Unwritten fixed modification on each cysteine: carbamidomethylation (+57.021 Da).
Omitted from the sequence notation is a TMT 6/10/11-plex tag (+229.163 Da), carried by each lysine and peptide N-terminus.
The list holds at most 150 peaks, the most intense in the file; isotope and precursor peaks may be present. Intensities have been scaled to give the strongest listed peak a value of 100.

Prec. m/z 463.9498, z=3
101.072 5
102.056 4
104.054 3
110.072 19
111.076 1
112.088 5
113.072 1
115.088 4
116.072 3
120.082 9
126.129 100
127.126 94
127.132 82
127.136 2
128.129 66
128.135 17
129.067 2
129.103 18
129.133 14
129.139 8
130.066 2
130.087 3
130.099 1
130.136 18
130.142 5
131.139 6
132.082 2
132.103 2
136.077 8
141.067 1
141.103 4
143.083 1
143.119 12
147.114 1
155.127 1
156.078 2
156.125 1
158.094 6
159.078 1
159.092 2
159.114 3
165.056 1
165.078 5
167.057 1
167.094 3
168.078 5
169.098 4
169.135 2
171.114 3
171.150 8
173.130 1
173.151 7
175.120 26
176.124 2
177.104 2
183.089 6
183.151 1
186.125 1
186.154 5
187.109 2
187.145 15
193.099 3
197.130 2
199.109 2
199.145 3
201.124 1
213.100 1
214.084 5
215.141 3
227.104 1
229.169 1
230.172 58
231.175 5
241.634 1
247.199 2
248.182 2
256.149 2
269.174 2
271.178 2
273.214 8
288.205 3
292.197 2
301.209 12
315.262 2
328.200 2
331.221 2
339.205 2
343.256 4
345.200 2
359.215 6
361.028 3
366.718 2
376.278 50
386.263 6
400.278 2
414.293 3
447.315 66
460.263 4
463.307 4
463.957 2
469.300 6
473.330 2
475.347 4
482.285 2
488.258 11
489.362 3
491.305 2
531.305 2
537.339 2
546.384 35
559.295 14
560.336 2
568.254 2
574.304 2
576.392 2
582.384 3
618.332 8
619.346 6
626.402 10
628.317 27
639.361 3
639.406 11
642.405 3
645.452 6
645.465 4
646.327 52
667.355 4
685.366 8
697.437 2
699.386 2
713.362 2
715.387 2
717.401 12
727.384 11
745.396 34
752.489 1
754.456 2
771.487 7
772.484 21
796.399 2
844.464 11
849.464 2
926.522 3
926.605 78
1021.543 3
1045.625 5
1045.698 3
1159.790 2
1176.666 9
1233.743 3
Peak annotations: [(376.28, "y1 +K"), (447.32, "y2 +A"), (546.38, "y3 +V"), (645.45, "y4 +V"), (359.22, "b1 +E"), (488.26, "b2 +E"), (559.30, "b3 +A"), (646.33, "b4 +S"), (745.40, "b5 +V"), (844.46, "b6 +V"), (628.32, "b4-H2O"), (727.38, "b5-H2O"), (331.22, "a1"), (460.26, "a2"), (531.31, "a3"), (618.33, "a4"), (717.40, "a5"), (102.06, "imm E"), (230.17, "cleaved tag"), (126.13, "reporter ion"), (127.13, "reporter ion"), (127.13, "reporter ion"), (127.14, "reporter ion"), (128.13, "reporter ion"), (128.14, "reporter ion"), (129.13, "reporter ion"), (129.14, "reporter ion"), (130.14, "reporter ion"), (130.14, "reporter ion"), (131.14, "reporter ion"), (231.18, "cleaved tag isotope")]
Peptide matches:
1) EEASVVVAK | 0.99
PTMs: only the fixed ones
Elemental formula: C56[13C]8H110N12[15N]2O19
Precursor error: -0.4 ppm
Intensity explained: 60%
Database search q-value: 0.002
Protein: Chaperonin GroEL (groEL, Q0KDR7)
Protein positions: 460-468
Protein's organism: Cupriavidus necator
Termini: one end was not made by the enzyme
Order not fixed by the main ion series: none

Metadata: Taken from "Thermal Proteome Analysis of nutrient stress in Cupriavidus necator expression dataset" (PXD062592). Material from Cupriavidus necator H16 was analysed. Experimental condition: strain: H16; material: cells. The proteins were cleaved with trypsin. Mass spectrometer used: Q Exactive. These are deconvoluted peaks, so an ion of higher charge, the precursor included, can appear at its 1+ m/z.